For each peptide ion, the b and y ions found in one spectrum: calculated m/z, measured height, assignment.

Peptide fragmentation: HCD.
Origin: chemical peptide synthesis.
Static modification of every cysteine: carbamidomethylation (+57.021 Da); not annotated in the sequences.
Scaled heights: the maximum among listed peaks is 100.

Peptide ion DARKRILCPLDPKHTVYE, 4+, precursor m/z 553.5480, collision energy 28
148.06 <17.4> y1; 311.12 <30.4> y2; 338.53 <0.7> b8^3+; 370.88 <1.7> b9^3+; 437.23 <52.2> y7^2+; 446.92 <2.5> b11^3+; 507.29 <1.7> b8^2+; 567.65 <2.6> b14^3+
601.33 <9.9> b15^3+; 612.36 <7.0> b10^2+; 634.36 <48.4> b16^3+; 648.30 <1.3> y5; 669.87 <100.0> b11^2+; 688.71 <17.2> b17^3+; 718.40 <0.7> b12^2+; 782.44 <1.2> b13^2+
873.45 <1.0> y7

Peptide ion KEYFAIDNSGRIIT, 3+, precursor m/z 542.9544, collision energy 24
120.07 <39.7> y1; 233.15 <5.7> y2; 258.14 <3.1> b2; 284.64 <1.4> b4^2+; 320.16 <4.2> b5^2+; 323.70 <2.9> y6^2+; 376.70 <5.0> b6^2+; 380.72 <4.6> y7^2+
421.21 <6.1> b3; 434.22 <3.8> b7^2+; 438.23 <3.6> y8^2+; 491.24 <1.6> b8^2+; 494.77 <2.1> y9^2+; 502.33 <2.5> y4; 534.75 <13.2> b9^2+; 559.36 <40.1> y5
568.28 <15.5> b4; 639.31 <100.0> b5; 641.31 <29.3> b11^2+; 646.39 <30.7> y6; 697.86 <86.5> b12^2+; 752.40 <29.6> b6; 754.40 <66.3> b13^2+; 760.43 <27.5> y7
867.42 <22.5> b7; 875.46 <28.1> y8; 981.47 <5.3> b8; 988.54 <1.9> y9

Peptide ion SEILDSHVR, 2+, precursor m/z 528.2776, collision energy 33
175.12 <28.5> y1; 217.08 <100.0> b2; 274.19 <9.3> y2; 307.16 <4.4> y5^2+; 330.17 <34.4> b3; 363.70 <17.6> y6^2+; 411.25 <8.6> y3; 420.24 <31.9> y7^2+
443.25 <2.3> b4; 498.28 <37.7> y4; 558.28 <2.4> b5; 613.31 <75.6> y5; 645.31 <3.0> b6; 726.39 <83.5> y6; 839.47 <35.4> y7

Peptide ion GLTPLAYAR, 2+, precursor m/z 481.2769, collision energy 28
171.11 <26.9> b2; 175.12 <2.4> y1; 246.16 <2.1> y2; 272.16 <18.1> b3; 297.17 <1.7> y5^2+; 345.70 <90.1> y6^2+; 369.21 <0.1> b4; 396.22 <27.4> y7^2+
409.22 <9.6> y3; 480.26 <34.4> y4; 482.30 <0.1> b5; 553.33 <0.2> b6; 593.34 <25.6> y5; 690.39 <100.0> y6; 791.44 <12.5> y7

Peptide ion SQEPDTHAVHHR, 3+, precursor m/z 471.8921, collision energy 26
175.12 <5.1> y1; 216.10 <44.3> b2; 312.18 <6.2> y2; 345.14 <6.6> b3; 429.23 <34.3> y7^2+; 535.27 <100.0> y9^2+; 599.79 <38.9> y10^2+; 619.34 <6.2> y5

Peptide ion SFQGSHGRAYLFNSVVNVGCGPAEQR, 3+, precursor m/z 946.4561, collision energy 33
175.12 <38.5> y1; 235.11 <7.5> b2; 303.18 <27.7> y2; 464.72 <12.0> b9^2+; 546.25 <28.1> b10^2+; 600.31 <18.7> y5; 602.80 <30.3> b11^2+; 644.28 <9.2> b6
657.33 <25.8> y6; 676.33 <19.3> b12^2+; 733.35 <38.9> b13^2+; 776.87 <31.8> b14^2+; 817.39 <34.8> y15^2+; 826.40 <9.5> b15^2+; 874.38 <100.0> y8; 928.44 <18.2> b9
932.96 <8.5> b17^2+; 973.45 <25.3> y9; 982.49 <8.0> b18^2+; 1087.49 <62.6> y10; 1091.50 <10.8> b10; 1097.54 <13.2> y20^2+; 1186.56 <56.1> y11; 1204.59 <17.2> b11
1238.10 <7.1> y23^2+; 1285.63 <16.0> y12

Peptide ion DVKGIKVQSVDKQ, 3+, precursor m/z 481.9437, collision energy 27
147.08 <33.2> y1; 215.10 <13.7> b2; 275.17 <10.1> y2; 343.20 <2.7> b3; 352.68 <3.4> y6^2+; 370.74 <5.0> b7^2+; 390.20 <8.2> y3; 400.22 <3.8> b4
402.22 <3.0> y7^2+; 434.77 <2.9> b8^2+; 466.26 <9.2> y8^2+; 478.28 <6.3> b9^2+; 489.27 <4.6> y4; 513.30 <12.1> b5; 522.81 <4.8> y9^2+; 527.82 <5.3> b10^2+
551.32 <100.0> y10^2+; 576.30 <22.6> y5; 585.33 <23.4> b11^2+; 615.36 <78.6> y11^2+; 641.40 <6.8> b6; 649.38 <24.6> b12^2+; 664.90 <1.6> y12^2+; 704.36 <7.2> y6
740.47 <3.6> b7; 803.43 <5.6> y7; 868.53 <1.8> b8; 931.52 <2.6> y8; 955.56 <10.9> b9; 1054.63 <4.7> b10; 1169.65 <4.6> b11

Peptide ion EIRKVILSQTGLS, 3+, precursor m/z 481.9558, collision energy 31
106.05 <100.0> y1; 219.13 <17.4> y2; 243.13 <3.4> b2; 370.24 <2.8> b6^2+; 399.24 <4.0> b3; 426.79 <4.1> b7^2+; 470.30 <8.3> b8^2+; 527.33 <4.5> b4
534.33 <11.2> b9^2+; 584.86 <3.2> b10^2+; 613.37 <41.5> b11^2+; 626.40 <7.7> b5; 669.91 <6.0> b12^2+; 739.48 <9.7> b6; 852.57 <11.0> b7; 939.60 <3.5> b8
1225.73 <5.9> b11